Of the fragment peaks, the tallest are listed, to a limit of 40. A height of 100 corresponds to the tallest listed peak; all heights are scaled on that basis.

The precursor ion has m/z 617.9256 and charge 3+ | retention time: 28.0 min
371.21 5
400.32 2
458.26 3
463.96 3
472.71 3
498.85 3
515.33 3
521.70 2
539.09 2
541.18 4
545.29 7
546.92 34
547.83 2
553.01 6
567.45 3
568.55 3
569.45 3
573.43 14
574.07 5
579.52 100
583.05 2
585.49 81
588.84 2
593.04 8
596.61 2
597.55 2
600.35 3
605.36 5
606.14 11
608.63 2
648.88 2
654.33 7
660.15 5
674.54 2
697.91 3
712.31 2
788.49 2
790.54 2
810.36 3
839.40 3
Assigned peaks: 371.21 = y3 +PVR, 458.26 = y4 +S, 545.29 = y5 +S, 521.70 = y9(2+), 515.33 = b5, 810.36 = b7 +S[+79.9663]Q, 697.91 = b12(2+), 472.71 = y9-H3PO4(2+), 712.31 = b7-H3PO4, 605.36 = b11-H3PO4(2+), 648.88 = b12-H3PO4(2+), 585.49 = precursor-H3PO4(3+)
Proposed peptide: SSARLS[+79.9663]QSS[+79.9663]QDSSPVR
Confidence: very low, 30%
Close rivals: S[+79.9663]SARLSQSS[+79.9663]QDSSPVR (very low, 20%); SS[+79.9663]ARLSQSS[+79.9663]QDSSPVR (very low, 15%); SSARLS[+79.9663]QS[+79.9663]SQDSSPVR (very low, 15%)
The site of the modification is ambiguous.
Observed mass: 1850.755 Da

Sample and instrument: Sample origin: Mus musculus. The proteins had been digested by trypsin. The peptide ions were fragmented by CID; the mass spectrometer was LTQ Orbitrap. Fragment m/z values are accurate only to about 0.5.